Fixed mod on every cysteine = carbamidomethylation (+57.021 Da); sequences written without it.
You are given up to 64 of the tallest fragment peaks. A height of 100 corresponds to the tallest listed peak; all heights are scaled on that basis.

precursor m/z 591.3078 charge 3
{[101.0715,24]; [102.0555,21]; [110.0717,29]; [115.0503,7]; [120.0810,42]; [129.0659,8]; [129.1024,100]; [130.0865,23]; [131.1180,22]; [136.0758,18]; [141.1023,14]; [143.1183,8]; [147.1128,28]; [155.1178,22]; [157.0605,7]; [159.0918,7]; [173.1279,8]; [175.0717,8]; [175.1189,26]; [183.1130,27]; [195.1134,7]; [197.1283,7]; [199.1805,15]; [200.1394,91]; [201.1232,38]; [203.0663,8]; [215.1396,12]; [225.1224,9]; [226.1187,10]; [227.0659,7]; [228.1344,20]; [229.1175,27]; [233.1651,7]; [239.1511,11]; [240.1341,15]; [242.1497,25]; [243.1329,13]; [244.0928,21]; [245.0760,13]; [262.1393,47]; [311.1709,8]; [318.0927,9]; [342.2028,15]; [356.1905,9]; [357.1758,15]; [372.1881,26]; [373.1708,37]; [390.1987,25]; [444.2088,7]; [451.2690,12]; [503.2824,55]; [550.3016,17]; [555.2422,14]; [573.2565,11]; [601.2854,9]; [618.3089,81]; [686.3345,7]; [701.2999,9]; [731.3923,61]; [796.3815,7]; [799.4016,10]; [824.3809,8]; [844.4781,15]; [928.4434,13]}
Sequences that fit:
1. NLQKAEDELLDLQDK [0.99]
Modifications: none
Molecular formula: C75H126N20O29
Explained intensity: 67%
Source protein: Leucine zipper protein 1 (LUZP1, Q86V48)
Species: Homo sapiens
Observed mass: 1770.902 Da
Peak labels: y1 = 147.1128, y2 = 262.1393, y3 = 390.1987, y4 = 503.2824, y5 = 618.3089, y6 = 731.3923, y7 = 844.4781, b2 = 228.1344, b3 = 356.1905, b7 = 799.4016, b8 = 928.4434, y1-18 = 129.1024, y1-17 = 130.0865, y3-18 = 372.1881, y3-17 = 373.1708, y5-17 = 601.2854, a2 = 200.1394, internal LD-28 = 201.1232, internal EL-28 = 215.1396, internal EL-18 = 225.1224, internal ED-18 = 227.0659, internal LD = 229.1175, internal LQ = 242.1497, internal EL = 243.1329, internal QD = 244.0928, internal ED = 245.0760, internal LLD = 342.2028, internal DLQ = 357.1758, internal KAED = 444.2088, Q immonium = 101.0715, E immonium = 102.0555

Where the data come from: Organism(s): Homo sapiens. The sample: strain: primary human umbilical vein endothelial cells (HUVEC); material: cells; extract: nuclear protein fraction; treatment: untreated control; method: Q Exactive, data-dependent label-free. Proteins were subjected to digestion with trypsin. Fragmentation type: HCD.